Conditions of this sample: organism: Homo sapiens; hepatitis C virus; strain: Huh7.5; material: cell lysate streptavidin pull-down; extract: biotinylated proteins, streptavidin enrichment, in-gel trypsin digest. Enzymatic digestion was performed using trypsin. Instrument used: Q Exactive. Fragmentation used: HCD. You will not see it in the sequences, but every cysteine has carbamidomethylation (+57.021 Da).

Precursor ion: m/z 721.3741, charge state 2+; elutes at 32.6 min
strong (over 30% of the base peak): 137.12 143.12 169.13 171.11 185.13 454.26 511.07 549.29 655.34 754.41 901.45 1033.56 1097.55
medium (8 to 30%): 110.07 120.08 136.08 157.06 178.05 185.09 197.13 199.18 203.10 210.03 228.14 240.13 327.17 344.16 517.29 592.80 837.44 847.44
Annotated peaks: a2 (143.12) | internal PV-CO (169.13) | b2 (171.11) | internal SP (185.09) | y1 (185.13) | internal PV (197.13) | b3-H2O (240.13) | b4-H2O (327.17) | internal PVM(ox) (344.16) | y4 (454.26) | y10-CH4SO^2 (517.29) | y10^2 (549.29) | y11^2 (592.80) | y6 (655.34) | y7 (754.41) | y8-CH4SO (837.44) | y8 (901.45) | y10 (1097.55)
Peptide matches:
- VASSPVM(ox)VSNPATR(+10)	confident, 99%
Molecular formula: C53[13C]6H102N14[15N]4O21S
Precursor error: +4.6 ppm
Bonds covered: 8 of 13
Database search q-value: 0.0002
Protein match: Host cell factor 1 (HCFC1, P51610)
Neutral mass: 1440.734 Da